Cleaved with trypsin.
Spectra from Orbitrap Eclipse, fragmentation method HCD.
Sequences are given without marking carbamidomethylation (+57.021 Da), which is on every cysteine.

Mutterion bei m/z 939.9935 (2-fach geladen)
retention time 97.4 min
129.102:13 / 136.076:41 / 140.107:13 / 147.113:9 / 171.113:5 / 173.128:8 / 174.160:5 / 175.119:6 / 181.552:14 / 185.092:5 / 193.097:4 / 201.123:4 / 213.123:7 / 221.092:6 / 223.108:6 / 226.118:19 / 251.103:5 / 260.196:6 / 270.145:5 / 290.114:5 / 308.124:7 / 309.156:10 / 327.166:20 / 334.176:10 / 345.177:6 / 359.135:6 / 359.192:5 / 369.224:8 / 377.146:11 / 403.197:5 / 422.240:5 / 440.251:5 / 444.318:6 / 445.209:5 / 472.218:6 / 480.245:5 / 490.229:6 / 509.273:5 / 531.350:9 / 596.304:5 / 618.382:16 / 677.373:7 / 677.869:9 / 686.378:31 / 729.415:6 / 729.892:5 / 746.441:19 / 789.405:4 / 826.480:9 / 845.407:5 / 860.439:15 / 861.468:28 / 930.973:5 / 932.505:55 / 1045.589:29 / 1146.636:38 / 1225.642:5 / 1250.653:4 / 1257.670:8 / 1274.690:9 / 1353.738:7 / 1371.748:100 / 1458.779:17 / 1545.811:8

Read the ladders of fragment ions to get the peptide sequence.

A precursor at m/z 939.9935 with charge 2+ means a neutral mass of 1877.972 Da.

With water plus a proton (19.018) as the starting point, the y ladder from the C-terminus reads:
y1 147.113: +128.095 = K
y2 260.196: +113.083 = L/I
y(n) 444.318: +184.122 = possibly A + L/I (order not shown)
y(n) 531.350: +87.032 = S
y(n) 618.382: +87.032 = S
y(n) 746.441: +128.059 = Q
y(n) 861.468: +115.027 = D
y(n) 932.505: +71.037 = A
y(n) 1045.589: +113.084 = L/I
y(n) 1146.636: +101.047 = T
y(n) 1274.690: +128.054 = Q
y(n) 1371.748: +97.058 = P
y(n) 1458.779: +87.031 = S
y(n) 1545.811: +87.032 = S
Subtract the last y ion from the whole peptide (MH+): 333.17 = a gap that this step does not resolve

The b series goes from the N-terminus, and its starting value is a proton (1.007):
b2 171.113: +170.106 = possibly A + V, or G + L/I (order not shown)
b3 334.176: +163.063 = Y

That gives <gap 170.106>YSSPQTLADQSS<gap 184.122>LK; these steps do not settle the rest. I and L are not distinguished.

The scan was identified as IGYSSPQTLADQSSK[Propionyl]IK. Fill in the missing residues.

Gap 170.106 -> IG (170.106)
Gap 184.122 -> K[Propionyl] (184.121)
The peptide's calculated mass is 1877.973 Da.

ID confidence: 90%
Assigned peaks:
  1371.748 y12
  932.505 y8
  136.076 immonium Y
  1146.636 y10
  686.378 y12^2+
  1045.589 y9
  861.468 y7
  327.166 int(PQT)
  746.441 y6
  226.118 int(PQ)
  1458.779 y13
  618.382 y5
  129.102 y1-18
  309.156 int(PQT-18)
  334.176 b3
  677.869 y12-17^2+
  147.113 y1
  1274.690 y11
  531.350 y4
  1545.811 y14
  1257.670 y11-17
  677.373 y12-18^2+
  308.124 int(GYS)
  1353.738 y12-18
  223.108 int(YS-28)
  444.318 y3
  260.196 y2
  221.092 int(GY)
  729.415 y6-17
  490.229 b5-18
  729.892 y13^2+
  440.251 int(PQTL)
  171.113 b2
  403.197 b4-18
  251.103 int(YS)
  290.114 int(GYS-18)
  359.192 int(SSK[Propionyl])
  185.092 int(SP)
  193.097 int(GY-28)